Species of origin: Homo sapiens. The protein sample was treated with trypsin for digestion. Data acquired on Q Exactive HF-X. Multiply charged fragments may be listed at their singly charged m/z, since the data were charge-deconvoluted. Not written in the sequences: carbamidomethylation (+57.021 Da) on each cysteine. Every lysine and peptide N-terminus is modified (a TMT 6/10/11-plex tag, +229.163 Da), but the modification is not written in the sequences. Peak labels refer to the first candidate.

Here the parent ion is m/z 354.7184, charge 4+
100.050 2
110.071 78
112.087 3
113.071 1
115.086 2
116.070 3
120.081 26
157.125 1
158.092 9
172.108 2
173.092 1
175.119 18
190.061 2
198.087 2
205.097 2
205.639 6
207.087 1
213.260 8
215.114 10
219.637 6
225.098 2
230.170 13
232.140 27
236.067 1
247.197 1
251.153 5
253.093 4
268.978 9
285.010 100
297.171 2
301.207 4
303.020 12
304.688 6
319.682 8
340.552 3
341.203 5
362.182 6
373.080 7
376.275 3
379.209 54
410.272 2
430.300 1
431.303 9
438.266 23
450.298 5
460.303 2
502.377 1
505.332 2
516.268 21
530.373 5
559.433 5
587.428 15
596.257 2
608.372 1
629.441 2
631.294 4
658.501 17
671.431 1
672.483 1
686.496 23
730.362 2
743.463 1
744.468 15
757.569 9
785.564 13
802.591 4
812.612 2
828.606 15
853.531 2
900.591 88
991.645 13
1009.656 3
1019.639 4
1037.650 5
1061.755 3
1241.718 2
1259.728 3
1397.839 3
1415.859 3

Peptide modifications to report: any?
None to report.

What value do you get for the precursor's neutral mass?
1414.844 Da = 4 × (m/z − 1.00728).

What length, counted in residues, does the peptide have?
Number of residues: 8.

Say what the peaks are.
y1	175.119
y2	232.140
y3	379.209
y4	516.268
y5	631.294
y6	730.362
b1	587.428
b2	686.496
b3	785.564
b4	900.591
b5	1037.650
y1-NH3	158.092
y2-NH3	215.114
y3-NH3	362.182
b5-H2O	1019.639
a1	559.433
a2	658.501
a3	757.569
a5	1009.656
prec	1415.859
internal FG	205.097
internal DH-CO	225.098
internal DH	253.093
imm(H)	110.071
imm(R-NH3)	112.087
imm(F)	120.081
intact tag	230.170

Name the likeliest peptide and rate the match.
1. KVVDHFGR | almost certain, 99%

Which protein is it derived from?
15-hydroxyprostaglandin dehydrogenase [NAD(+)] (HPGD, P15428), residues 77 to 84.

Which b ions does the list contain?
b1, b2, b3, b4 and b5.